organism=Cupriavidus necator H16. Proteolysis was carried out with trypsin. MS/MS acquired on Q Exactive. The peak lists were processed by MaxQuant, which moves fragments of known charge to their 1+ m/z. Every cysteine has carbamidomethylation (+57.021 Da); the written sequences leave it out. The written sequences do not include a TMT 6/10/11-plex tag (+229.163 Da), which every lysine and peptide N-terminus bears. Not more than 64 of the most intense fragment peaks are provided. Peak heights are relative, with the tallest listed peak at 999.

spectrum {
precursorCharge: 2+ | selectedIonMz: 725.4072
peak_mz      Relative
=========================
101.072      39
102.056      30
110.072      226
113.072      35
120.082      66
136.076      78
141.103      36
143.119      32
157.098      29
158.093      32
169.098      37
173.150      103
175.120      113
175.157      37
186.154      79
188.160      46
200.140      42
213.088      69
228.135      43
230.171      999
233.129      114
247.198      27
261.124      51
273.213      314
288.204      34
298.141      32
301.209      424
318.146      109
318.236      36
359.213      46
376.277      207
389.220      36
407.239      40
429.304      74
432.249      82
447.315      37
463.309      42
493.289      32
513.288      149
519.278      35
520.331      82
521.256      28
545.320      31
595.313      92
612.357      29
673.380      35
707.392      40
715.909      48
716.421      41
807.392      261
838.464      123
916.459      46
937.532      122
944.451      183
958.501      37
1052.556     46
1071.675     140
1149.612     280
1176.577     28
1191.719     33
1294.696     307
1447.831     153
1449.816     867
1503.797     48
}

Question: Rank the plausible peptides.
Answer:
1) APDVGGGFGSK, 99%

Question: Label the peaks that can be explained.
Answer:
* 376.277 = y1
* 463.309 = y2
* 520.331 = y3
* 838.464 = y7
* 937.532 = y8
* 1052.556 = y9
* 1149.612 = y10
* 301.209 = b1
* 513.288 = b3
* 612.357 = b4
* 707.392 = y5-NH3
* 273.213 = a1
* 1449.816 = prec
* 120.082 = imm(F)
* 230.171 = intact tag

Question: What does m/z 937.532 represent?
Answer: That's y8 at m/z 937.532, in other words the last 8 residues (VGGGFGSK), charge 1+.

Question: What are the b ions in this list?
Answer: b1, b3 and b4.

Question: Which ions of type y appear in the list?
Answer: y1, y2, y3, y7, y8, y9 and y10.